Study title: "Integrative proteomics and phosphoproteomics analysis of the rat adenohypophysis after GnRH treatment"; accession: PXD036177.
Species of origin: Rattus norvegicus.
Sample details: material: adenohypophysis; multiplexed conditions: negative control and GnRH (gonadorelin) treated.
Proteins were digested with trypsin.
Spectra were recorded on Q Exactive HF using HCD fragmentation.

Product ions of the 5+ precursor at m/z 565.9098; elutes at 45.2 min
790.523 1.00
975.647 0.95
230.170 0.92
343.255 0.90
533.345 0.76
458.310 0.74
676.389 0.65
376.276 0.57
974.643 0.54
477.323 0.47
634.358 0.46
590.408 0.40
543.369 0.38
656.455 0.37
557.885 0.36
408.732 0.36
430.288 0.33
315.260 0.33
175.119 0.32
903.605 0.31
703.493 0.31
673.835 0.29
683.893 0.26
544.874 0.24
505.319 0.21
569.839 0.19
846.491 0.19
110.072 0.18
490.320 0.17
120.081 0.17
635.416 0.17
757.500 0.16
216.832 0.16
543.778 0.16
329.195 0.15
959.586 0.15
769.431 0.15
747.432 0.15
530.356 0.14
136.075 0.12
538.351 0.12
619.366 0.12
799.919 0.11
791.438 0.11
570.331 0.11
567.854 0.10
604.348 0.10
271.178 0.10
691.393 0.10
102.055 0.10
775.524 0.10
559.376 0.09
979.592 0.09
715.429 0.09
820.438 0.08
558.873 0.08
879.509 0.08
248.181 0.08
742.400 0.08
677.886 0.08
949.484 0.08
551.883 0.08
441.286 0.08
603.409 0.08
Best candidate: [TMT6plex]-K[TMT6plex]FFQEEVIPYHEEWEK[TMT6plex]
Reliability: very strong
Modifications: a TMT 6/10/11-plex tag on the N-terminus, a TMT 6/10/11-plex tag on K1 and a TMT 6/10/11-plex tag on K16; Theoretical neutral mass: 2824.5045 Da; Error: +2.9 ppm; Backbone bonds with an ion: 11 of 15; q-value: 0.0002; Species: Rattus norvegicus; Residues the ladder does not order: K1-F3, Q4-E5, P9-Y10
Ions assigned: 102.055 imm(E), 110.072 imm(H), 120.081 imm(F), 136.075 imm(Y), 230.170 intact tag, 376.276 y1, 441.286 b3++, 505.319 y2, 543.778 y6++, 569.839 b5++, 634.358 b6++, 673.835 y8++, 683.893 b7++, 691.393 y3, 820.438 y4, 949.484 y5